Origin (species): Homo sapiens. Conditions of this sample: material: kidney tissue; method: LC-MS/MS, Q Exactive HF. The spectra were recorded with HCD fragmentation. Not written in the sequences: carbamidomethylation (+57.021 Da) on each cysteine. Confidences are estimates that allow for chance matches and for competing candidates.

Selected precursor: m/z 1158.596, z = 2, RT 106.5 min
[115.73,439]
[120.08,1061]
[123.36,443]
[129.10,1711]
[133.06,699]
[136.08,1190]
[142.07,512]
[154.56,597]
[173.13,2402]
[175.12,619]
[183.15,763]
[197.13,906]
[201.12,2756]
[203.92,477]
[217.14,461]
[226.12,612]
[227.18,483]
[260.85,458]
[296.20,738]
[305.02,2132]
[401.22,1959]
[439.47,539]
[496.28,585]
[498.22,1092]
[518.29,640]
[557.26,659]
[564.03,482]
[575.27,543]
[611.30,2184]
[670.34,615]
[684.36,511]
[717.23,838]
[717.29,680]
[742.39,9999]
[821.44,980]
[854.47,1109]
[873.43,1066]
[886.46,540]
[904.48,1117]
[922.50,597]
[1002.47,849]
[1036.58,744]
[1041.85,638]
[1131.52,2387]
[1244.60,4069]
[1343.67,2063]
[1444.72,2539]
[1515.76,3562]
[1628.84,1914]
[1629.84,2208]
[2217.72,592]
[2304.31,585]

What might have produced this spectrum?
TVASTDILATVLEEMPPFPER
Probability correct: 99%

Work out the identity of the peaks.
{"120.08": "immonium F", "173.13": "a2", "175.12": "y1", "201.12": "b2", "227.18": "internal-IL", "401.22": "y3", "557.26": "b6-H2O", "575.27": "b6", "670.34": "b7-H2O", "742.39": "y6", "854.47": "b9-H2O", "873.43": "y7", "1002.47": "y8", "1131.52": "y9", "1244.60": "y10", "1343.67": "y11", "1444.72": "y12", "1515.76": "y13", "1628.84": "y14", "1629.84": "y14 13C"}

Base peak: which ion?
m/z 742.39 is labelled y6, which refers to the last 6 residues (PPFPER), charge 1+.

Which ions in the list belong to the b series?
b2 and b6.